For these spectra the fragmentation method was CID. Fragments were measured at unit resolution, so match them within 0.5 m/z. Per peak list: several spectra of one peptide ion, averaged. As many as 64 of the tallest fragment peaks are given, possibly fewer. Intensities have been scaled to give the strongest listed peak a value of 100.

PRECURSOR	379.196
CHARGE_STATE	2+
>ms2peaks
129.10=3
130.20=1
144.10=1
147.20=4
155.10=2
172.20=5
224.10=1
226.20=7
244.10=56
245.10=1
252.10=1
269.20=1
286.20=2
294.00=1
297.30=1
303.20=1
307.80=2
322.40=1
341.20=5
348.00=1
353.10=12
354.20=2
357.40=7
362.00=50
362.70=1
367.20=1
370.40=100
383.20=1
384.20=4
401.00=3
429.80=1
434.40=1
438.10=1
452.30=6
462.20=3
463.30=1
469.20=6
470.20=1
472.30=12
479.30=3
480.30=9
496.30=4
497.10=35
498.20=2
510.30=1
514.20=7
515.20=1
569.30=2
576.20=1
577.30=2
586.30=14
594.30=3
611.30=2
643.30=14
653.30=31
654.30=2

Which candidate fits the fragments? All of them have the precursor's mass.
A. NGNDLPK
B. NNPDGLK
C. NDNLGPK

Choice A, NGNDLPK. Ion matches (b and y): 13 for A, 5 for B and 6 for C.

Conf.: confident
What each peak is: {"y1 +K": 147.20, "y2 +P": 244.10, "y4 +DL": 472.30, "y5 +N": 586.30, "y6 +G": 643.30, "b2 +NG": 172.20, "b4 +ND": 401.00, "b5 +L": 514.20, "y1-H2O": 129.10, "y2-H2O": 226.20, "y5-NH3": 569.30, "b4-NH3": 384.20, "b5-H2O": 496.30, "b6-NH3": 594.30, "parent-H2O(2+)": 370.40, "b5 iso1": 515.20}